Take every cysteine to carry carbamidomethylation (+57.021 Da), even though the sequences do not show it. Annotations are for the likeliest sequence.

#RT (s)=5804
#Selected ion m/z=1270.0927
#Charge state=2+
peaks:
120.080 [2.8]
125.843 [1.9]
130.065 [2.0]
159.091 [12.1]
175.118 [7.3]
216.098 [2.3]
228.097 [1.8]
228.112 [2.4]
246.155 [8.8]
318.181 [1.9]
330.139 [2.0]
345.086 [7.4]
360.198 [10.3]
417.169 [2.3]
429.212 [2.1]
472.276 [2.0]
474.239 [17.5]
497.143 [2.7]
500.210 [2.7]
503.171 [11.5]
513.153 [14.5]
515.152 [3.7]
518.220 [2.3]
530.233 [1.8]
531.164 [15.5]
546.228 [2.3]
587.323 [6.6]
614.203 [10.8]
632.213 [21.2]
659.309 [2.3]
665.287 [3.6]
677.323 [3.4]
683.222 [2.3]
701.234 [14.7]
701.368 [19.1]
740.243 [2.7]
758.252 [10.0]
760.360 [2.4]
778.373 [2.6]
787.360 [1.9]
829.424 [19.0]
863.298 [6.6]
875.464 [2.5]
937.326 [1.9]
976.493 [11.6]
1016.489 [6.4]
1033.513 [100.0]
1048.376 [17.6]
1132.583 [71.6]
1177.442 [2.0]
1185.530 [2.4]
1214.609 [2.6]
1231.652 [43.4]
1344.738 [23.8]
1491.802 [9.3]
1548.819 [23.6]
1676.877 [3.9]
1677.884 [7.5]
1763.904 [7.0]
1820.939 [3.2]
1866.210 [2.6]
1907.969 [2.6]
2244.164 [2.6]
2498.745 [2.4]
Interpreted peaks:
y1 175.118
y2 246.155
y3 360.198
y4 474.239
y5 587.323
y6 701.368
y7 829.424
y8 976.493
y9 1033.513
y10 1132.583
y11 1231.652
y12 1344.738
y13 1491.802
y14 1548.819
y15 1676.877
y16 1763.904
y17 1820.939
y18 1907.969
b3 345.086
b4 531.164
b5 632.213
b8 863.298
b10 1048.376
y9-NH3 1016.489
b4-H2O 513.153
b5-H2O 614.203
b6-H2O 701.234
b7-H2O 758.252
b11-H2O 1177.442
a4 503.171
int(SQ) 216.098
int(GFL) 318.181
int(GSQG) 330.139
immonium F 120.080
immonium W 159.091
y15 iso1 1677.884
Sequences that fit:
#1 CN(-nh3)SWTSGSQGFLVVGFQNLNNAR (likely)
Observed mass: 2538.171 Da

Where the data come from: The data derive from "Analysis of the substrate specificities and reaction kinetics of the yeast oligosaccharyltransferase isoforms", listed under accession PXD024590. Species of origin: Saccharomyces cerevisiae. Conditions of this sample: strain: BY4742 derivative; material: purified oligosaccharyltransferase complex; genotype: OST3 complex only (ost6 deletion, OST3 overexpression, OST4-1D4 tag); extract: tryptic peptides, EndoH deglycosylated. Protein cleavage by trypsin. The spectra come from Q Exactive, and fragmentation was by HCD.